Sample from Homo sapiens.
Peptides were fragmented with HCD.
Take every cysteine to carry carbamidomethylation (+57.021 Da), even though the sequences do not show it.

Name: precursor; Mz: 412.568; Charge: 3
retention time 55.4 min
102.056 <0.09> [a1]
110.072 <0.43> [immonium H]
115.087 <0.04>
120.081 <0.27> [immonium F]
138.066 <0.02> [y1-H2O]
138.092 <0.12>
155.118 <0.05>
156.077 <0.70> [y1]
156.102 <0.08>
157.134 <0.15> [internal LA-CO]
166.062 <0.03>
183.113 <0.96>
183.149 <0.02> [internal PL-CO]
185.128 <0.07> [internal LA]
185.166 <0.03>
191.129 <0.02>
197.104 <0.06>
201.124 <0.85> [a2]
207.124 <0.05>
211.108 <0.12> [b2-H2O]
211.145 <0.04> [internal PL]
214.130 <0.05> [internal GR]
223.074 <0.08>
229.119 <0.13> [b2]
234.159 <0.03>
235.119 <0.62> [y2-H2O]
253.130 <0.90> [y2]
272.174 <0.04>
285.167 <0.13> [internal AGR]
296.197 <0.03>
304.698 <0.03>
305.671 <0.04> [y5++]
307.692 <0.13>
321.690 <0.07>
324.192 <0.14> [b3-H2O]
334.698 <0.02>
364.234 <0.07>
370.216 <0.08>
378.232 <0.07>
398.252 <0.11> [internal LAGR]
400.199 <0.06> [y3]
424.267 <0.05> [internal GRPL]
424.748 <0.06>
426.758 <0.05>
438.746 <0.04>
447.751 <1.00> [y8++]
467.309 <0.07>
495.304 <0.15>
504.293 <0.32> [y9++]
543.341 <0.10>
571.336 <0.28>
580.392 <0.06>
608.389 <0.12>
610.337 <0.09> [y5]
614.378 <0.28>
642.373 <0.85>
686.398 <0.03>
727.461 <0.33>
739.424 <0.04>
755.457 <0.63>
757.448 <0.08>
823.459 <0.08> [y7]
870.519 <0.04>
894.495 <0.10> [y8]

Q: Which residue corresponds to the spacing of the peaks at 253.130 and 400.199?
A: Here the gap is 147.069, a match for phenylalanine (F) with its residue mass of 147.068.

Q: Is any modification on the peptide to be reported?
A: The answer is no.

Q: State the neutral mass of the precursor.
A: Neutral mass = 3 × (m/z − 1.00728) = 1234.682 Da.

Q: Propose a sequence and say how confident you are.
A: EVLAGRPLFPH
P(correct): 0.99
Other candidates: none close

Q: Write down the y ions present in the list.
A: y1, y2, y3, y5, y7, y8 and y9.

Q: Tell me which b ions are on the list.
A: b2.